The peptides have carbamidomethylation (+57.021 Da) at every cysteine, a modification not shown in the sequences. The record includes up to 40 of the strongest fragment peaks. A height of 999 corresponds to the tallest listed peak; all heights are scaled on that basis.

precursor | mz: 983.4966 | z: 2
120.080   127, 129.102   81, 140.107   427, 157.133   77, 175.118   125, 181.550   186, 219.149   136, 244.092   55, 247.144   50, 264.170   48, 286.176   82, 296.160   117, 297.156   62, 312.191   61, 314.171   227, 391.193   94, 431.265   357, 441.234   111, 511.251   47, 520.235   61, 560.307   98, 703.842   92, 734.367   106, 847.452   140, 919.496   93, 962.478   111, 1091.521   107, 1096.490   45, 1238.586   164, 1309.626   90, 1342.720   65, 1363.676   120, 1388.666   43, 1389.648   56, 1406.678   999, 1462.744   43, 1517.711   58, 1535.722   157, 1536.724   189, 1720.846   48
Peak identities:
* 120.080 = immonium F
* 175.118 = y1
* 219.149 = a2
* 247.144 = b2
* 286.176 = int. K(prop)E-CO
* 296.160 = int. K(prop)E-H2O
* 314.171 = int. K(prop)E
* 391.193 = y3
* 431.265 = b3
* 520.235 = y4
* 560.307 = b4
* 703.842 = y12(2+)
* 734.367 = y6
* 847.452 = y7
* 962.478 = y8
* 1091.521 = y9
* 1238.586 = y10
* 1309.626 = y11
* 1388.666 = y12-H2O
* 1389.648 = y12-NH3
* 1406.678 = y12
* 1517.711 = y13-H2O
* 1535.722 = y13
* 1536.724 = y13 isotope
Peptide matches:
  FVK(prop)EPAFEDITLESER (confidence 90%)
Modified residues: propionylation on K3 | Chemical formula: C89H136N20O30 | Monoisotopic mass: 1964.9731 Da | From protein: Pre-mRNA-processing factor 40 homolog A (PRPF40A, O75400) | Precursor neutral mass: 1964.979 Da | Stretches of unproven order: F1-V2, T11-L12, S14-E15

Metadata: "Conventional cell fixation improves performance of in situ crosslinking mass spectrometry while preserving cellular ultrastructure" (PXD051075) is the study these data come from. Organisms in this study: Escherichia coli and Homo sapiens. Experimental condition: strain: A549; material: cells; treatment: 4% formaldehyde fixation; dose: 1 mM labeling reagent; time: 30 min labeling; medium: Ham's F-12K with 10% FBS. Proteolysis was carried out with trypsin. Which instrument and fragmentation? Orbitrap Eclipse and HCD.